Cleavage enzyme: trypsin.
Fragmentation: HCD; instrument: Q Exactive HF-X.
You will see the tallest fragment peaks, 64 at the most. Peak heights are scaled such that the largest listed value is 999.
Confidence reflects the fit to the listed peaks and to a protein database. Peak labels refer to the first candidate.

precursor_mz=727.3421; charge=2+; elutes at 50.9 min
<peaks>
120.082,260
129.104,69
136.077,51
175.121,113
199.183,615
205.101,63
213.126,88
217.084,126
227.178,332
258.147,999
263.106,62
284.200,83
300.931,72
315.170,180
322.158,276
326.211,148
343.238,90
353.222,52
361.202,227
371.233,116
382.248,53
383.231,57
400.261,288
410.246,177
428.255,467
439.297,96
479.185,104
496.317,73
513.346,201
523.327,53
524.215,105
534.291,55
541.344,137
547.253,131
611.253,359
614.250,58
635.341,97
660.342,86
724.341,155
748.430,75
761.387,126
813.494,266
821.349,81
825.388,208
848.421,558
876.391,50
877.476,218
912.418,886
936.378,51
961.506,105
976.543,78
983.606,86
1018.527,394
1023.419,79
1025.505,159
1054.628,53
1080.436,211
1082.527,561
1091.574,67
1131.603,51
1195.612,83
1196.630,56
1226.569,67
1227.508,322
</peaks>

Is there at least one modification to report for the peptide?
No.

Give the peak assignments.
175.12 is y1 +R | 361.20 is y2 +W | 821.35 is y6 | 936.38 is y7 +D | 1023.42 is y8 +S | 1080.44 is y9 +G | 1227.51 is y10 +F | 614.25 is y10^2+ | 227.18 is b2 +LI | 199.18 is a2 | 120.08 is imm F

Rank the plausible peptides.
LIFGSDEESDWR
Conf.: 99%
Close rivals: none
Another precursor seems to contribute: SGLLGLSTISSDM(ox)R, 2+, precursor 726.88. Ions: 258.15 is b3 | 322.16 is y2 | 371.23 is b4 | 428.26 is b5 | 541.34 is b6 | 611.25 is y5 | 724.34 is y6 | 825.39 is y7 | 912.42 is y8 | 1025.51 is y9 | 1082.53 is y10 | 1131.60 is b12 | 1195.61 is y11